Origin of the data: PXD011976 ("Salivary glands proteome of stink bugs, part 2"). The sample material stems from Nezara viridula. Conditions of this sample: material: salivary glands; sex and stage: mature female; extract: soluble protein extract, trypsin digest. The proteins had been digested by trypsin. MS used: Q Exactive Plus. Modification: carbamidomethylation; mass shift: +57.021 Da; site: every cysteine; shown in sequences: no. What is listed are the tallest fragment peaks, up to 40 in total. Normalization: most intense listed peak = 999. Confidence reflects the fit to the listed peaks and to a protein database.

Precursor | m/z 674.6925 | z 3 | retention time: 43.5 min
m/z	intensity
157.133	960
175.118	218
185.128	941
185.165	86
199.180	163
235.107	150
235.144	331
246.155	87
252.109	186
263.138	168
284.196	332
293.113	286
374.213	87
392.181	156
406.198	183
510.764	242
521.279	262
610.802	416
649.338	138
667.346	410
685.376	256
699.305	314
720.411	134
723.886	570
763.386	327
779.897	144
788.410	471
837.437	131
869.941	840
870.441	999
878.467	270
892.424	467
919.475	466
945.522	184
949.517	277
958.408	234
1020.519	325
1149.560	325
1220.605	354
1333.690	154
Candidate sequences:
- ALVYELLAEKENQFQAR (prob. 99%)
PTMs: none
Formula: C91H144N24O28
Matched intensity: 82%
Bonds covered: 15 of 16
Protein: K Homology domain-containing protein (NEZAVI_LOCUS4686, A0A9P0H3E7)
Position in protein: 251-267
Protein's organism: Nezara viridula
Peak assignments: 870.441 y14++ isotope, 157.133 a2, 185.128 b2, 869.941 y14++, 723.886 y12++, 788.410 y13++, 892.424 y7, 919.475 y15++, 610.802 y10++, 667.346 y11++, 1220.605 y10, 284.196 b3, 235.144 int VY-CO, 763.386 y6, 1149.560 y9, 1020.519 y8, 293.113 int YE, 521.279 y4, 510.764 y8++, 175.118 y1, 406.198 int YEL, 263.138 int VY, 392.181 int VYE, 1333.690 y11, 779.897 y13-NH3++, 649.338 y5, 246.155 y2, 374.213 y3